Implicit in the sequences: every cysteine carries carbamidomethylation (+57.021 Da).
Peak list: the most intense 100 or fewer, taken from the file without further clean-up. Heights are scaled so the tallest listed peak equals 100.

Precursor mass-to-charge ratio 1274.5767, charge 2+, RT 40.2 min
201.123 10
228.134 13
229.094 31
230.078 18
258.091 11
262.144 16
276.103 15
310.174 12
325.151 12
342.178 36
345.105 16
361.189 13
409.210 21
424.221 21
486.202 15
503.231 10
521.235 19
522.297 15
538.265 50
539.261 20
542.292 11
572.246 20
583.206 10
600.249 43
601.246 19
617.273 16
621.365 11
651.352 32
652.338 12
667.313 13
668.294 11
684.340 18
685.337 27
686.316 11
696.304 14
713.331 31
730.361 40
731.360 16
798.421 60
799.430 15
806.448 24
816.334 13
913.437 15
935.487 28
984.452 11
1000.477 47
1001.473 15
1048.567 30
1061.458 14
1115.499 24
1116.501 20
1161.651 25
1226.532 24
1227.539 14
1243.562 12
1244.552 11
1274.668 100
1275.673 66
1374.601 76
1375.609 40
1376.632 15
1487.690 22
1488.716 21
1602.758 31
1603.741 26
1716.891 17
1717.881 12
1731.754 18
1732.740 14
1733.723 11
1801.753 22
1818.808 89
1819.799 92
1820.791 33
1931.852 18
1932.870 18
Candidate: MGSINNISEDIMQDSDFLNNYK
Conf.: 0.99
Molecular formula: C107H166N28O40S2 | Monoisotopic mass: 2547.1258 Da | Precursor error: +5.1 ppm | Explained intensity: 59% | Observed mass: 2547.139 Da
Peak identities: 1819.80 y15 M+1, 1818.81 y15, 1374.60 y11, 798.42 y6, 538.27 y4, 1000.48 y8, 600.25 b6-NH3, 730.36 b7, 1375.61 y11 M+1, 342.18 internal-INN, 1820.79 y15 M+2, 651.35 y5, 713.33 b7-NH3, 229.09 internal-NN, 1226.53 y10-NH3, 1115.50 y9, 1801.75 y15-NH3, 1487.69 y12, 424.22 y3, 1116.50 y9 M+1, 521.24 y4-NH3, 1931.85 y16, 1932.87 y16 M+1, 1731.75 y14, 731.36 b7 M+1, 617.27 b6, 276.10 b3, 913.44 y7, 799.43 y6 M+1, 486.20 b5-NH3, 1001.47 y8 M+1, 1061.46 b10, 1227.54 y10-NH3 M+1, 228.13 internal-IN, 310.17 y2, 1243.56 y10, 258.09 b3-H2O, 503.23 b5, 201.12 internal-SI

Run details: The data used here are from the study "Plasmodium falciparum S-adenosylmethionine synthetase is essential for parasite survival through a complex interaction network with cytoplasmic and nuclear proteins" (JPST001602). Experimental condition: organism: Plasmodium falciparum; strain: NF54; extract: streptavidin pull-down of biotinylated proteins; method: nanoLC-MS/MS Orbitrap Exploris 480 DDA positive mode. The digest was prepared with trypsin. Note that fragmentation was by HCD.